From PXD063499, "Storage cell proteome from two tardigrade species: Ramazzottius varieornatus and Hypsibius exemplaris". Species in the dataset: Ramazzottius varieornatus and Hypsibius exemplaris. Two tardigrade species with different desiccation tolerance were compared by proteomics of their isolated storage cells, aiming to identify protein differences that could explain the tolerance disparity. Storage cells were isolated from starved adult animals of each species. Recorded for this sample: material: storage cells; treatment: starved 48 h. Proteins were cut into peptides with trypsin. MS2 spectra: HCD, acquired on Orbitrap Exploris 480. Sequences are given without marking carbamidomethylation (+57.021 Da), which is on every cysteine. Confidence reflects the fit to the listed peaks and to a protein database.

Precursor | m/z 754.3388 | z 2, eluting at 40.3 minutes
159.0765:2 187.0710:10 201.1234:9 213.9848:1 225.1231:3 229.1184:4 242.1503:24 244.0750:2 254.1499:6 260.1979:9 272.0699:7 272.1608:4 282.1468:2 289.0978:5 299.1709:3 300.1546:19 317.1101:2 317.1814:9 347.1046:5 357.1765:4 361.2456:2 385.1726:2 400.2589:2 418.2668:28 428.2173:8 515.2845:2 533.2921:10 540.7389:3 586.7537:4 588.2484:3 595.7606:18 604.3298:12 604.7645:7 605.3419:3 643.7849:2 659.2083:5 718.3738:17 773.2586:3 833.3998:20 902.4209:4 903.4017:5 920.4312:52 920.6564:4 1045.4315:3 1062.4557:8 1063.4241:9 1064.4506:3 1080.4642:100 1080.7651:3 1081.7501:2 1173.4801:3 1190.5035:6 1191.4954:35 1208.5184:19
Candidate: ADIQCSDNADGTLK, almost certain
Calculated mass: 1506.6620 Da
Precursor mass error: +0.7 ppm
Share of listed intensity explained: 86%
Cleavages seen: 11 of 13
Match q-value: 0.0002
Organism: Ramazzottius varieornatus
Neutral mass: 1506.663 Da
Residues the ladder does not order: A1-D2, L13-K14
Assignments: 159.0765 (a2), 187.0710 (b2), 201.1234 (internal-DI-CO), 229.1184 (internal-DI), 242.1503 (internal-IQ), 260.1979 (y2), 272.1608 (a3), 282.1468 (b3-H2O), 289.0978 (internal-QC), 300.1546 (b3), 317.1101 (internal-SDN), 357.1765 (internal-DIQ), 361.2456 (y3), 400.2589 (y4-H2O), 418.2668 (y4), 428.2173 (b4), 515.2845 (y5-H2O), 533.2921 (y5), 540.7389 (y10^2), 588.2484 (b5), 595.7606 (y11-H2O^2), 604.3298 (y6), 604.7645 (y11^2), 718.3738 (y7), 833.3998 (y8), 902.4209 (y9-H2O), 903.4017 (y9-NH3), 920.4312 (y9), 1062.4557 (y10-H2O), 1063.4241 (y10-NH3), 1080.4642 (y10), 1190.5035 (y11-H2O), 1191.4954 (y11-NH3), 1208.5184 (y11)